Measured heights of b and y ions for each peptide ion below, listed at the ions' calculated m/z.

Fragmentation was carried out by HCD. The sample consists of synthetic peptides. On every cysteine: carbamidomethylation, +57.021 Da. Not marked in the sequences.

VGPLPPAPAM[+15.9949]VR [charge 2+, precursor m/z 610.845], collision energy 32
157.097	1	b2
175.119	1	y1
254.150	26	b3
330.679	1	y6^2+
367.234	7	b4
379.205	8	y7^2+
427.731	100	y8^2+
464.287	4	b5
484.273	1	y9^2+
561.310	1	y11^2+
589.313	6	y5
632.377	1	b7
660.350	3	y6
757.403	23	y7
854.455	80	y8
967.539	2	y9

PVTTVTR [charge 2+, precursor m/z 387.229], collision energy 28
175.119	6	y1
197.128	23	b2
276.167	1	y2
298.176	3	b3
375.235	4	y3
476.283	12	y4
577.330	100	y5
676.399	25	y6

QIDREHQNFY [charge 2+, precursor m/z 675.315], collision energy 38
182.081	68	y1
329.150	41	y2
390.193	82	b6^2+
511.244	38	b8^2+
642.321	45	b5
779.379	100	b6
907.438	23	b7

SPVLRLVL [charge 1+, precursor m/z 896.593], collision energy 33
185.092	21	b2
284.160	70	b3
397.245	31	b4
553.346	100	b5
666.430	22	b6
765.498	53	b7

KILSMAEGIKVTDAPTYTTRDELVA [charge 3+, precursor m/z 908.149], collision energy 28
189.123	34	y2
242.186	37	b2
355.270	19	b3
585.849	33	b11^2+
633.322	43	y11^2+
636.373	26	b12^2+
693.887	39	b13^2+
729.405	58	b14^2+
773.423	42	b7
830.444	23	b8
890.460	31	y16^2+
904.473	34	y8
943.528	59	b9
1075.552	32	y20^2+
1141.073	27	y21^2+
1168.584	30	y10
1184.589	58	y22^2+
1211.120	33	b22^2+
1241.131	97	y23^2+
1265.637	100	y11
1267.662	43	b23^2+
1336.674	33	y12
1451.701	26	y13
1552.749	32	y14

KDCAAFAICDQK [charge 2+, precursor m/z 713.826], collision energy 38
147.113	32	y1
244.129	37	b2
275.171	55	y2
382.673	3	b7^2+
390.198	34	y3
441.213	1	y7^2+
475.197	16	b4
546.234	29	b5
550.229	100	y4
663.313	42	y5
693.302	28	b6
734.350	39	y6
764.340	48	b7
877.424	21	b8
881.419	31	y7
952.456	22	y8
1023.493	12	y9
1037.454	2	b9
1152.481	7	b10
1183.523	8	y10
1280.540	1	b11
1298.550	10	y11

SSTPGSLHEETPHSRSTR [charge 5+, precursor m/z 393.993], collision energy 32
175.071	13	b2
175.119	13	y1
280.819	9	y7^3+
303.670	12	y5^2+
363.199	9	y3
372.199	17	y6^2+
420.725	54	y7^2+
446.217	66	y11^3+
471.249	35	y8^2+
483.911	9	y12^3+
512.922	7	y13^3+
531.929	47	y14^3+
535.253	2	b15^3+
535.771	46	y9^2+
564.280	16	y15^3+
600.292	100	y10^2+
668.821	55	y11^2+
725.363	6	y12^2+
768.879	3	y13^2+
797.390	8	y14^2+
840.443	2	y7

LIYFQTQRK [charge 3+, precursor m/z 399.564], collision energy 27
147.113	8	y1
227.175	9	b2
330.693	5	y5^2+
404.227	27	y6^2+
431.272	5	y3
485.759	100	y7^2+
532.320	20	y4
542.301	32	y8^2+
660.379	33	y5
807.447	18	y6
970.510	2	y7

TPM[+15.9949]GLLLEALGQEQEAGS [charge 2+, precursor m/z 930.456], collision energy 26
363.151	11	y4
516.249	28	b5
629.333	32	b6
742.417	29	b7
805.332	16	y8
871.459	35	b8
942.496	73	b9
989.453	23	y10
1055.581	100	b10
1112.602	14	b11
1240.661	45	b12
1369.703	23	b13
1626.804	22	b15

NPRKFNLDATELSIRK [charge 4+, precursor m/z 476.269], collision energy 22
147.113	7	y1
208.653	3	y3^2+
249.157	1	y6^3+
252.169	15	y4^2+
303.214	4	y2
308.711	57	y5^2+
322.187	3	b5^2+
329.179	1	b8^3+
368.204	1	b3
373.232	3	y6^2+
379.209	2	b6^2+
382.556	2	y10^3+
416.298	17	y3
423.756	3	y7^2+
435.751	6	b7^2+
459.274	7	y8^2+
469.593	8	y12^3+
493.264	6	b8^2+
496.299	3	b4
503.330	86	y4
516.788	19	y9^2+
528.783	14	b9^2+
564.325	5	y14^3+
573.330	20	y10^2+
579.307	28	b10^2+
585.988	12	b15^3+
596.676	9	y15^3+
616.414	21	y5
630.351	13	y11^2+
643.367	4	b5
643.828	100	b11^2+
700.370	11	b12^2+
745.457	4	y6